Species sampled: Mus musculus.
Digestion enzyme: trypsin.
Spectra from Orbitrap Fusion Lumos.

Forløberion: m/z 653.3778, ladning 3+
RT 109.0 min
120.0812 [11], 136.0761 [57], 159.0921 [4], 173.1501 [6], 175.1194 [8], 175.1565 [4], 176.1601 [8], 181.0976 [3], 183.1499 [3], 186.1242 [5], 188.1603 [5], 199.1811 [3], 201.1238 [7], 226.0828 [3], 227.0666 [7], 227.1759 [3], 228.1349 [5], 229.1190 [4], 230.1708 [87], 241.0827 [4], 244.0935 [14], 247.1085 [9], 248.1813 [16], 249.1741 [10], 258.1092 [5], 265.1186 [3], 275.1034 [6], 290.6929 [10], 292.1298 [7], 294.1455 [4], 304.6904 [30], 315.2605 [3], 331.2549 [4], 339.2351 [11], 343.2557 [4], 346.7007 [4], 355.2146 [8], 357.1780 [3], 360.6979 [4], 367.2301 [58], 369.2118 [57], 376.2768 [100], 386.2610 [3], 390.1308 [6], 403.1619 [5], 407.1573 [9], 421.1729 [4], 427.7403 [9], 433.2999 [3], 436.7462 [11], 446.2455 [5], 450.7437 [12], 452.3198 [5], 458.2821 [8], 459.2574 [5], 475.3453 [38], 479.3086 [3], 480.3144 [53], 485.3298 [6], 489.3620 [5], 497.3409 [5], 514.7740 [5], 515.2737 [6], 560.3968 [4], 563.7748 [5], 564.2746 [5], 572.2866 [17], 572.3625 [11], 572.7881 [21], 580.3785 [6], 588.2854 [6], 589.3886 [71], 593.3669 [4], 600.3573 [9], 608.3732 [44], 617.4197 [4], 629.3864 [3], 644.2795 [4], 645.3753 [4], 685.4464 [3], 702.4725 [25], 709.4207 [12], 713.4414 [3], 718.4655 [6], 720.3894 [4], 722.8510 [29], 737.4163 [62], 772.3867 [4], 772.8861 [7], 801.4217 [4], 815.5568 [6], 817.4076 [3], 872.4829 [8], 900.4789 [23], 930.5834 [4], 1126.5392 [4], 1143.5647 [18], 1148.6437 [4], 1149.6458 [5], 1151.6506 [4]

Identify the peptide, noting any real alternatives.
[TMT6plex]-HLQEYQDLLNVK[TMT6plex]
Probability correct: 99%

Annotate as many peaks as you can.
136.08 -> imm. Y, 199.18 -> internal LL-28, 201.12 -> internal DL-28, 227.18 -> internal LL, 228.13 -> internal LN, 229.12 -> internal DL, 230.17 -> whole tag, 244.09 -> internal QD, 258.11 -> internal QE, 292.13 -> internal YQ, 304.69 -> b3^2+, 339.24 -> a1, 357.18 -> internal QDL, 360.70 -> b4-17^2+, 367.23 -> b1, 369.21 -> b4^2+, 376.28 -> y1, 403.16 -> internal QEY-18, 407.16 -> internal YQD, 421.17 -> internal QEY, 450.74 -> b5^2+, 452.32 -> a2, 475.35 -> y2, 480.31 -> b2, 514.77 -> b6^2+, 515.27 -> b6^2+ M+1, 563.77 -> b7-17^2+, 564.27 -> b7-17^2+ M+1, 572.29 -> b7^2+, 572.36 -> y3-17, 572.79 -> b7^2+ M+1, 580.38 -> a3, 589.39 -> y3, 608.37 -> b3, 685.45 -> y4-17, 702.47 -> y4, 709.42 -> a4, 720.39 -> b4-17, 737.42 -> b4, 815.56 -> y5, 872.48 -> a5, 900.48 -> b5, 930.58 -> y6, 1126.54 -> b7-17, 1143.56 -> b7